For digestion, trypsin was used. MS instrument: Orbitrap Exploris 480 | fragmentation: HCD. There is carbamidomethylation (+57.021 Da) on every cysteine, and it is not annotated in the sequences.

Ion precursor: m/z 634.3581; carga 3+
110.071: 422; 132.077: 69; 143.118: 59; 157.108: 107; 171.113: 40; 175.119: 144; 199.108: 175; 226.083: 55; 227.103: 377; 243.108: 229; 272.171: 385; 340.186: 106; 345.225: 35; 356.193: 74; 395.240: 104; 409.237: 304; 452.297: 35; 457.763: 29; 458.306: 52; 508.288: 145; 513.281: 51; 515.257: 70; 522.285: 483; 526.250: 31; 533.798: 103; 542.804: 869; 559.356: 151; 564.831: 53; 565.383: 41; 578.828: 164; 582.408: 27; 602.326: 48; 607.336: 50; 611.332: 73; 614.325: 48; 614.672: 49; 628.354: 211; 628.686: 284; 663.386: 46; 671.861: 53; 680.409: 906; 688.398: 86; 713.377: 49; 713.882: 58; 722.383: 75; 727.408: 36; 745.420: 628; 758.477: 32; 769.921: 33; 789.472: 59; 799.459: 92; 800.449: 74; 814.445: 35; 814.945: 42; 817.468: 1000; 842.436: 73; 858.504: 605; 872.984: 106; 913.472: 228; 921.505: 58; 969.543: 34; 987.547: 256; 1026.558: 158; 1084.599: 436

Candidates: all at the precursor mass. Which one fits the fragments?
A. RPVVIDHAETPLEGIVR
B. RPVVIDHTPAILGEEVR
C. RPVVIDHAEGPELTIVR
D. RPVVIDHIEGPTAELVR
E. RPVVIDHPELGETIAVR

E, sequence RPVVIDHPELGETIAVR.

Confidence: 0.99
Labelled peaks:
m/z 175.119: y1+
m/z 345.225: y3+
m/z 458.306: y4+
m/z 559.356: y5+
m/z 688.398: y6+
m/z 745.420: y7+
m/z 858.504: y8+
m/z 987.547: y9+
m/z 1084.599: y10+
m/z 542.804: y10++
m/z 611.332: y11++
m/z 872.984: y16++
m/z 452.297: b4+
m/z 565.383: b5+
m/z 680.409: b6+
m/z 817.468: b7+
m/z 409.237: b7++
m/z 457.763: b8++
m/z 522.285: b9++
m/z 578.828: b10++
m/z 607.336: b11++
m/z 671.861: b12++
m/z 722.383: b13++
m/z 814.445: b15++
m/z 157.108: y1-H2O+
m/z 727.408: y7-H2O+
m/z 969.543: y9-H2O+
m/z 533.798: y10-H2O++
m/z 602.326: y11-H2O++
m/z 663.386: b6-NH3+
m/z 799.459: b7-H2O+
m/z 800.449: b7-NH3+
m/z 513.281: b9-H2O++
m/z 713.377: b13-H2O++
m/z 769.921: b14-H2O++
m/z 789.472: a7+
m/z 628.354: prec-H2O+++
m/z 628.686: prec-NH3+++
m/z 143.118: internal-LG-CO
m/z 171.113: internal-LG
m/z 199.108: internal-PE-CO
m/z 227.103: internal-PE
m/z 340.186: internal-PEL
m/z 526.250: internal-PELGE
m/z 110.071: immonium H
m/z 713.882: b13-H2O++ iso1
m/z 814.945: b15++ iso1
Probably mixed in: NQIADLVGADPR, 2+, precursor 634.83. Ions: b2+ 243.108, y2+ 272.171, b3+ 356.193, y5+ 515.257, y6+ 614.325, y8+ 842.436, y9+ 913.472, y10+ 1026.558